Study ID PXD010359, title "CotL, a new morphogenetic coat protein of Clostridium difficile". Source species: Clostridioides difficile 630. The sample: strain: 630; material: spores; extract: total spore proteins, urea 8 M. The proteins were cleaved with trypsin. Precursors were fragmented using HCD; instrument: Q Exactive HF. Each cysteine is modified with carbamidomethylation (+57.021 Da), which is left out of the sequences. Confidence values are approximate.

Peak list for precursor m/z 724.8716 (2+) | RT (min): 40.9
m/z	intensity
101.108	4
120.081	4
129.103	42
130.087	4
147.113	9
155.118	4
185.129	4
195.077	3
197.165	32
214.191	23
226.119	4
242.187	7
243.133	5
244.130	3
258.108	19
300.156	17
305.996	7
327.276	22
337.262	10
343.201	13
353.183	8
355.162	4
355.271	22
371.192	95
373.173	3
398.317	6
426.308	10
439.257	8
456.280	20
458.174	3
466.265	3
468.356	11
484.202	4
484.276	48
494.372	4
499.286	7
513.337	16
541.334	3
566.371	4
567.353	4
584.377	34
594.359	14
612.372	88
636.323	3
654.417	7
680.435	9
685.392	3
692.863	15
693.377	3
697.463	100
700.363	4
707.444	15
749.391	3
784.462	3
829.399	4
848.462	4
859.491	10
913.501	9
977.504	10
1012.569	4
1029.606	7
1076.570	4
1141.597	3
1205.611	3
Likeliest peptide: KDEVEVEIM[Oxidation]NVK
Certainty: fairly high
Next best: n/a
PTMs: oxidation on M9 | Molecular formula: C61H105N15O23S | Theoretical neutral mass: 1447.7228 Da | Precursor error: +4.0 ppm | Protein: Universal stress protein A (UspA) (CD630_08120, Q18A09) | Organism: Clostridioides difficile | Precursor neutral mass: 1447.729 Da | Order taken from the database: K1-D2, I8-V11
Marked peaks: 101.108 a1 | 129.103 y1-H2O | 130.087 y1-NH3 | 147.113 y1 | 226.119 b2-H2O | 244.130 b2 | 343.201 y3-NH3 | 355.162 b3-H2O | 373.173 b3 | 685.392 y6-CH4SO | 700.363 b6 | 749.391 y6 | 784.462 y7-CH4SO | 829.399 b7 | 848.462 y7 | 913.501 y8-CH4SO | 977.504 y8 | 1012.569 y9-CH4SO | 1076.570 y9 | 1205.611 y10